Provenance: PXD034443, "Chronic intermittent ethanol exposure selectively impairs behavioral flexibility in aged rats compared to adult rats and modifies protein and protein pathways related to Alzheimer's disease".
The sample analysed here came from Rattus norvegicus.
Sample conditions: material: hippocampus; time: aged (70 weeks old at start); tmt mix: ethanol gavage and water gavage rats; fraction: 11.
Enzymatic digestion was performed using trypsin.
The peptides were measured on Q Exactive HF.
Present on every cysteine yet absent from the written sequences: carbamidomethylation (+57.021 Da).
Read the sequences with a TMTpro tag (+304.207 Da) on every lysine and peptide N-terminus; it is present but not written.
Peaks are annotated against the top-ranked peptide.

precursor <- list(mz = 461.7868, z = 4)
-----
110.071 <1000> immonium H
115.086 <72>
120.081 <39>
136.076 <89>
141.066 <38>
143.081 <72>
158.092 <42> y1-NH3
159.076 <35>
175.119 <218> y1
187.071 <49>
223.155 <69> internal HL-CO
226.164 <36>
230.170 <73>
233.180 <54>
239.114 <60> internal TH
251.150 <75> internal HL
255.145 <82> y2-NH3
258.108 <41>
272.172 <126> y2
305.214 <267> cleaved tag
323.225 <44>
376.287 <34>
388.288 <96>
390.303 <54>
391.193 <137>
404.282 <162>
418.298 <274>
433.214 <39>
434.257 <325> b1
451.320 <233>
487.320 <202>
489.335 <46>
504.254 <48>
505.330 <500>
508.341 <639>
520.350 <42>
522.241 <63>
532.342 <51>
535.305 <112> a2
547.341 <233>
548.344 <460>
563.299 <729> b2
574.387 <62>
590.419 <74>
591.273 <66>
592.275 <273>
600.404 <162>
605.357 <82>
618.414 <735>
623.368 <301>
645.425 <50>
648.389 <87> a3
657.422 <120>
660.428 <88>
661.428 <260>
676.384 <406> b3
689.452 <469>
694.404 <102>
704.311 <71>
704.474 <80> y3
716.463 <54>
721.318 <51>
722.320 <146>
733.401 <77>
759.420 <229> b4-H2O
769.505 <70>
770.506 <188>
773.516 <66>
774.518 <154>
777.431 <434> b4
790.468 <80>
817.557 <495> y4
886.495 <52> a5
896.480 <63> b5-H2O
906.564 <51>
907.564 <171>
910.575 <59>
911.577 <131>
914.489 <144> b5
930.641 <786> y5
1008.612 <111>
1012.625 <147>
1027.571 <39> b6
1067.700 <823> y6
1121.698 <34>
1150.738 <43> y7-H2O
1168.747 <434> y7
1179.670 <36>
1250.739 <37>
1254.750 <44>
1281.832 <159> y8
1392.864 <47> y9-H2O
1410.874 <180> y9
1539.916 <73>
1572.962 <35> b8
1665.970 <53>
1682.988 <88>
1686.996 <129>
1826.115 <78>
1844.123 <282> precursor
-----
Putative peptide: EELTHLIKPR
Confidence: 0.99
Other contenders: none in contention
Mods: only the fixed ones
Calculated mass: 1843.1177 Da
Error: +0.2 ppm
Intensity explained: 47%
Bond coverage: 9 of 9
Precursor neutral mass: 1843.118 Da